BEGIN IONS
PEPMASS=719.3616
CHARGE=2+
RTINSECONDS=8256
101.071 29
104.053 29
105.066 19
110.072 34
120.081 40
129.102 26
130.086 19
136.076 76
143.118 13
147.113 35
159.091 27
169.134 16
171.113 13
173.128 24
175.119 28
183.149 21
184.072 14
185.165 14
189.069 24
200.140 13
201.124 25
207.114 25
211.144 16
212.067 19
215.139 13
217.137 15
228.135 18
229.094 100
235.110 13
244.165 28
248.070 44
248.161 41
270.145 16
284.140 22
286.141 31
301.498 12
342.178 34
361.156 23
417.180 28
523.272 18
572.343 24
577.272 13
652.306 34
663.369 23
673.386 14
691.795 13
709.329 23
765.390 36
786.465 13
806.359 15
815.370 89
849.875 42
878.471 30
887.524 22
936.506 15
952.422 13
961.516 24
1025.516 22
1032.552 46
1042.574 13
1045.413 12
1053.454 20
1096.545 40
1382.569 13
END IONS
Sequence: NNIAM[+15.9949]LLEANYR
Confidence: 0.99
Lower-ranked matches: -
Mods: oxidation on M5
Elemental formula: C61H100N18O20S
Theoretical neutral mass: 1436.7082 Da
Precursor error: +0.3 ppm
Intensity explained: 31%
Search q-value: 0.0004
Source protein: ATP synthase subunit b (ATP5PB, A0A8V1A4N7)
Species: Gallus gallus
Neutral mass: 1436.709 Da
Order not fixed by the main ion series: E8-Y11
Peak labels: immonium M at 104.053, immonium Y at 136.076, y1 at 175.119, b2-NH3 at 212.067, b2 at 229.094, b3 at 342.178, y5 at 652.306, y6 at 765.390, y7 at 878.471, y8-CH4SO at 961.516, y8 at 1025.516, y9-CH4SO at 1032.552, y9 at 1096.545

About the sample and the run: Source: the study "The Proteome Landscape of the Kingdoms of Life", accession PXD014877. The protein sample was treated with trypsin for digestion. Which instrument and fragmentation? Q Exactive and HCD.